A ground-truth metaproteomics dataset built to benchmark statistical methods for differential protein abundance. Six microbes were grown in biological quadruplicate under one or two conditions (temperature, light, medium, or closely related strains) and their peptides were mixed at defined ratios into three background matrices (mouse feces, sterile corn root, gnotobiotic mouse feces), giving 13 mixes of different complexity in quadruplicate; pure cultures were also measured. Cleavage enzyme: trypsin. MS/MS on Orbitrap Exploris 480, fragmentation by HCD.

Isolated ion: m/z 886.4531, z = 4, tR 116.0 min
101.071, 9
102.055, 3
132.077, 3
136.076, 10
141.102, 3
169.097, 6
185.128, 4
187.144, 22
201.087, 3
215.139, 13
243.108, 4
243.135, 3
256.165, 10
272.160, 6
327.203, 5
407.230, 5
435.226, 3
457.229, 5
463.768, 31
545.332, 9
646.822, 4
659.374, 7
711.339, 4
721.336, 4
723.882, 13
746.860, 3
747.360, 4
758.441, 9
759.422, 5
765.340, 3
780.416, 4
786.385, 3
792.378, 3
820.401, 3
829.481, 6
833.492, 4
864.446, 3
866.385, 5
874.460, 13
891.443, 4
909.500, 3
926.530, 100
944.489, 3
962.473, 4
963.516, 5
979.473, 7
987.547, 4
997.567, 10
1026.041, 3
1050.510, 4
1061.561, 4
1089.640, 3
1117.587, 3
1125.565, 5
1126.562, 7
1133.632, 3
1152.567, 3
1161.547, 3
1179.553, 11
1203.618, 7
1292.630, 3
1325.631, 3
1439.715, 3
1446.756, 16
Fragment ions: 545.332 [y5], 659.374 [y6 +N], 758.441 [y7 +V], 829.481 [y8 +A], 926.530 [y9 +P], 463.768 [y9 2+], 997.567 [y10 +A], 944.489 [y19 2+], 1026.041 [y20 2+ +Y], 1061.561 [y21 2+ +A], 1446.756 [y28 2+], 215.139 [b2 +TL], 272.160 [b3 +G], 435.226 [b4 +Y], 866.385 [b8], 979.473 [b9 +I], 1050.510 [b10 +A], 1179.553 [b11 +E], 1292.630 [b12 +I], 1152.567 [b22 2+], 909.500 [y9-NH3], 1161.547 [b11-H2O], 187.144 [a2], 407.230 [a4], 141.102 [internal-AP-CO], 169.097 [internal-AP], 185.128 [internal-IA], 201.087 [internal-AE], 243.108 [internal-NQ], 243.135 [internal-EI], 101.071 [imm Q], 102.055 [imm E], 136.076 [imm Y]
Assignment: TLGYSESQIAEIEAYAVGHGNLNQAPAVNPSTLK
Estimated probability: 0.95
Mods: none
Calculated monoisotopic mass: 3541.7689 Da
Mass error: +4.1 ppm
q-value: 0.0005
Measured neutral mass: 3541.783 Da